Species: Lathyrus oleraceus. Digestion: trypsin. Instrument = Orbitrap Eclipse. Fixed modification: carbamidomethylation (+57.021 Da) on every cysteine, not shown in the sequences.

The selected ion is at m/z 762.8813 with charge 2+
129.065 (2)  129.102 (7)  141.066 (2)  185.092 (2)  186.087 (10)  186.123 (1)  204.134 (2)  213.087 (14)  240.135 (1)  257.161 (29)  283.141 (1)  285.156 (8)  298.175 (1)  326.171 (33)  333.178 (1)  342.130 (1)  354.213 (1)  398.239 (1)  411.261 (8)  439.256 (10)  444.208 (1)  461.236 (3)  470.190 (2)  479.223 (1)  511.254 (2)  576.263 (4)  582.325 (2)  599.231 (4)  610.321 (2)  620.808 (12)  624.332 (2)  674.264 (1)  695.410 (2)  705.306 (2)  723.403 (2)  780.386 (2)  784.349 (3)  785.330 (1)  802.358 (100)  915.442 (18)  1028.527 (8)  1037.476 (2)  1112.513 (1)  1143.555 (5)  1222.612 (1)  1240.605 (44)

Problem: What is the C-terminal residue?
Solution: Lysine (K).

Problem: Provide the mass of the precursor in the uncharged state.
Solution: The value is 1523.748 Da, the product of (m/z − 1.00728) and 2.

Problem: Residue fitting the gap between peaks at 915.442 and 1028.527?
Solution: Here the gap is 113.085, a match for leucine or isoleucine (L/I) with its residue mass of 113.084.

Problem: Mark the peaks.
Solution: 129.065 -> b2, 129.102 -> y1-H2O, 185.092 -> PD-CO internal, 186.087 -> b3, 186.123 -> y2-H2O, 204.134 -> y2, 213.087 -> PD internal, 257.161 -> a4, 285.156 -> b4, 326.171 -> PDI internal, 333.178 -> y3, 342.130 -> PED internal, 439.256 -> PDII internal, 444.208 -> y4-NH3, 461.236 -> y4, 470.190 -> PEDQ internal, 479.223 -> b6-H2O, 576.263 -> y5, 582.325 -> a7, 599.231 -> PEDQE internal, 610.321 -> b7, 620.808 -> y11 2+, 695.410 -> a8, 705.306 -> y6, 723.403 -> b8, 784.349 -> y7-H2O, 785.330 -> y7-NH3, 802.358 -> y7, 915.442 -> y8, 1028.527 -> y9, 1143.555 -> y10, 1240.605 -> y11

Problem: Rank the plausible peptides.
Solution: AGGVPDIIPEDQEGK
Confidence: near certain
Other candidates: none

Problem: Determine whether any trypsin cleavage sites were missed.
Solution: The peptide contains none.